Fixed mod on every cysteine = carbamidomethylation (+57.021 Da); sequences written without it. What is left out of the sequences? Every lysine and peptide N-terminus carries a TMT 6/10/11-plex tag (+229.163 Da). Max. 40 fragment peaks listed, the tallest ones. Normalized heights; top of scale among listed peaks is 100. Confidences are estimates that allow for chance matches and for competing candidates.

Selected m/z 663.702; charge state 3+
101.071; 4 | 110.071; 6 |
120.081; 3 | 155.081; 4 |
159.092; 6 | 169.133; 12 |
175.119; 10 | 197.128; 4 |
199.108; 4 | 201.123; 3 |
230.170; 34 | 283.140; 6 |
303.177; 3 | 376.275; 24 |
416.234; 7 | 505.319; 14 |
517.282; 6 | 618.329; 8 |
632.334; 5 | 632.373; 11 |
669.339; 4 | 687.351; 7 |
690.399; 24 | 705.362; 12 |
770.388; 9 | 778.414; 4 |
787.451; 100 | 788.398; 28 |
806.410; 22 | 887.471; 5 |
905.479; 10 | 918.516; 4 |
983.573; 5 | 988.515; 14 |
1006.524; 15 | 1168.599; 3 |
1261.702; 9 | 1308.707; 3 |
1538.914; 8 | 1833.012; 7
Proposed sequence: ADTTSTVTPVPGQEK
Assignment confidence: very high
Also possible: -
Modified residues: only the fixed ones | Bond coverage: 11 of 14 | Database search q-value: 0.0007 | Protein: Histone-lysine N-methyltransferase EHMT1 (EHMT1, Q9H9B1) | Protein's organism: Homo sapiens
Fragment annotation:
787.451	y5
230.170	intact tag
788.398	b6-H2O
690.399	y4
376.275	y1
806.410	b6
1006.524	b8
505.319	y2
988.515	b8-H2O
169.133	PV-CO internal
705.362	b5
905.479	b7
618.329	b4
687.351	b5-H2O
416.234	b2
283.140	PGQ internal
517.282	b3
887.471	b7-H2O
983.573	y7
778.414	a6
199.108	TP internal
155.081	PG internal
101.071	Q immonium
197.128	PV internal
201.123	TV internal

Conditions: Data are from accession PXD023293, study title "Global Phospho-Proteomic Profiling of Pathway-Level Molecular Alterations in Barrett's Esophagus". The sample is from Homo sapiens. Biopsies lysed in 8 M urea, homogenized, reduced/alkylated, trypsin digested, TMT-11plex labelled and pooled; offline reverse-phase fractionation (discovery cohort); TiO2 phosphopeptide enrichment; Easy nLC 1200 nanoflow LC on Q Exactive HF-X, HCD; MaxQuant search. The sample: material: esophageal biopsy; multiplexed: Barrett's esophagus, paired adjacent normal and non-Barrett's control biopsies. The proteins underwent trypsin digestion. Acquisition instrument: Q Exactive HF-X. Fragment m/z values are singly charged equivalents where a charge could be assigned, and as recorded otherwise.